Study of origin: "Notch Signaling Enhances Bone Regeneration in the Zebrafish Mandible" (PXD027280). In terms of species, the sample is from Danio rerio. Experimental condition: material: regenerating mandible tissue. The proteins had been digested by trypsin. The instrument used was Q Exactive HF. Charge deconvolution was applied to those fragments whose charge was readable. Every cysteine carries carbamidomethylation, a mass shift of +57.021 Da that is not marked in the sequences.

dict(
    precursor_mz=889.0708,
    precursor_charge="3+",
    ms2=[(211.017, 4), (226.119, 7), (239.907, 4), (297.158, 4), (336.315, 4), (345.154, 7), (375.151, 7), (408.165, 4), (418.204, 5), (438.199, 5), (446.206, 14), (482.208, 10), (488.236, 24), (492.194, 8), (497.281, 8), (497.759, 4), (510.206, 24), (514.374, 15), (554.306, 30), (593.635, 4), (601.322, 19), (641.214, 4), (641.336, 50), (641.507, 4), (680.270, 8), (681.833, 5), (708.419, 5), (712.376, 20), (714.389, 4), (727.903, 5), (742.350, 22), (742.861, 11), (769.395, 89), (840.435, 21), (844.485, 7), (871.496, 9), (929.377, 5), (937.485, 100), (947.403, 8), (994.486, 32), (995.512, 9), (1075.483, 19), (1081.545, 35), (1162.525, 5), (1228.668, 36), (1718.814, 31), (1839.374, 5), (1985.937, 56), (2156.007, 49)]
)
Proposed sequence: GFTGM(+15.99)P(+15.99)GPP(+15.99)GP(+15.99)PGPSGESGPAGASGPAGPR - 0.20; GFTGM(+15.99)P(+15.99)GP(+15.99)PGPP(+15.99)GPSGESGPAGASGPAGPR - 0.20
Peak labels (best match): y5 497.281 | y6 554.306 | y7 641.336 | y8 712.376 | y9 769.395 | y10 840.435 | y11 937.485 | y12++ 497.759 | y13 1081.545 | y20 1718.814 | y23 1985.937 | y25 2156.007 | b5 510.206 | b7 680.270 | b10 947.403 | b4-H2O 345.154 | b5-CH4SO 446.206 | b5-H2O 492.194 | b10-H2O 929.377 | a5 482.208 | GPA internal 226.119 | PAGA internal 297.158 | P(+15.99)GPP(+15.99)G internal 438.199